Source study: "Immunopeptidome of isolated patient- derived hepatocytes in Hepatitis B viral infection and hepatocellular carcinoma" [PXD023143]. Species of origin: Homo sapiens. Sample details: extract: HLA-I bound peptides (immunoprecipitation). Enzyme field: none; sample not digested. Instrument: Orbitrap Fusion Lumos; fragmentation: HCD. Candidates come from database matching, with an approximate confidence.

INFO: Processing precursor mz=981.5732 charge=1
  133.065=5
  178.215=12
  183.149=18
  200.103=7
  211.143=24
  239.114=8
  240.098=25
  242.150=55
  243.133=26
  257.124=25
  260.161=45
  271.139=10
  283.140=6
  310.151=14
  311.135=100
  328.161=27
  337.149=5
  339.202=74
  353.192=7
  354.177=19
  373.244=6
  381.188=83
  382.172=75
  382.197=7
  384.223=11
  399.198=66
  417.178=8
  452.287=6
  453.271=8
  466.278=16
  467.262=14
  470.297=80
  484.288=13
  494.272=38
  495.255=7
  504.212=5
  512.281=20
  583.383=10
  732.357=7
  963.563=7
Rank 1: QQAAIPIQI [99%]
Mass error: +0.5 ppm
Explained intensity: 72%
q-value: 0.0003
Organism: Homo sapiens
Neutral mass: 980.566 Da
Order taken from the database: Q8-I9
Peak labels: 183.149 is internal IP-CO; 200.103 is internal QA; 211.143 is internal IP; 242.150 is y2-H2O; 257.124 is b2; 260.161 is y2; 271.139 is internal QAA; 328.161 is b3; 339.202 is internal PIQ; 373.244 is y3; 381.188 is b4-H2O; 382.172 is b4-NH3; 384.223 is internal QAAI; 399.198 is b4; 452.287 is y4-H2O; 453.271 is y4-NH3; 470.297 is y4; 484.288 is a5; 494.272 is b5-H2O; 495.255 is b5-NH3; 512.281 is b5; 583.383 is y5; 963.563 is p-H2O